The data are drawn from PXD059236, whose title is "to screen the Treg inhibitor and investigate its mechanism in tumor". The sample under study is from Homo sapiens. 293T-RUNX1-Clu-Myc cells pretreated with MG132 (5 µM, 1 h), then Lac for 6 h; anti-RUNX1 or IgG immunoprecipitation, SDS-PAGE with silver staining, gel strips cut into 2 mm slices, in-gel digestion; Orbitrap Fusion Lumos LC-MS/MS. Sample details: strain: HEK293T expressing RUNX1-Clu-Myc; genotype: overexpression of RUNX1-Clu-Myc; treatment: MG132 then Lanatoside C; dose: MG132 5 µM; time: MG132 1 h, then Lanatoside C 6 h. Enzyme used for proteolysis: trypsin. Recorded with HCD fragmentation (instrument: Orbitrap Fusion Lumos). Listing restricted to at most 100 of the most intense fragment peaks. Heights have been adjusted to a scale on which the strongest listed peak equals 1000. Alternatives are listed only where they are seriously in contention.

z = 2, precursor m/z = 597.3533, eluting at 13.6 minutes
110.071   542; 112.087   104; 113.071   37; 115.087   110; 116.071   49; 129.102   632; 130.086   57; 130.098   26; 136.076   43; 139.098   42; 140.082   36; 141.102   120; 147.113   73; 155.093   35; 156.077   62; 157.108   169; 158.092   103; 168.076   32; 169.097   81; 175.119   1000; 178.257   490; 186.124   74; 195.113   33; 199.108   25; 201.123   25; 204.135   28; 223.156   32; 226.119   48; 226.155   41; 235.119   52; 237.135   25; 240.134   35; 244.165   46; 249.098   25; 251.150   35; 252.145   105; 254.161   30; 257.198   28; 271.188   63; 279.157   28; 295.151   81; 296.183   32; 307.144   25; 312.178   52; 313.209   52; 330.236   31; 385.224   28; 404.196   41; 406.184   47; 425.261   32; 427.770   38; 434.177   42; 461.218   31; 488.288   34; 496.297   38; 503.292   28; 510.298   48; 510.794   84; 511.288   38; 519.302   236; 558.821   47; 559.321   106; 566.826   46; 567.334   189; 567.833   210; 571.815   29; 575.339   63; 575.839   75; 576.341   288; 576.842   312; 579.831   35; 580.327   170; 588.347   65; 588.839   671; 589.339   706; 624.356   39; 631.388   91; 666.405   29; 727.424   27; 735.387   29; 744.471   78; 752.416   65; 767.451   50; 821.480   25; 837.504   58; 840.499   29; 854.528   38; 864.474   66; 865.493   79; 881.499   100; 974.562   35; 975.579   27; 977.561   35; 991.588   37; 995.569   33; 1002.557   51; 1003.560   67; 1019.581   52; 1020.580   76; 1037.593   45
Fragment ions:
immonium H	110.071
immonium R-NH3	112.087
y1-H2O	157.108
y1-NH3	158.092
y1	175.119
y2-NH3	295.151
b2-NH3	296.183
y2	312.178
b2	313.209
b6 2+	385.224
y3	425.261
b8 2+	510.298
y8-NH3 2+	510.794
y8 2+	519.302
prec-H2O 2+	588.347
prec-NH3 2+	588.839
prec-NH3 2+ isotope	589.339
b5-NH3	624.356
y5	666.405
b6-NH3	752.416
y6	767.451
y7-NH3	864.474
b7-NH3	865.493
y7	881.499
a8	991.588
b8-NH3	1002.557
b8	1019.581
y8-NH3	1020.580
y8	1037.593
Peptide: RRNTLQLHR
Posterior probability: 0.99
Alternatives: none close
Chemical formula: C49H88N22O13; Calculated mass: 1192.6901 Da; Share of listed intensity explained: 47%; Bond coverage: 7 of 8; Protein match: Large ribosomal subunit protein eL15 (RPL15, P61313); Residues: 194-202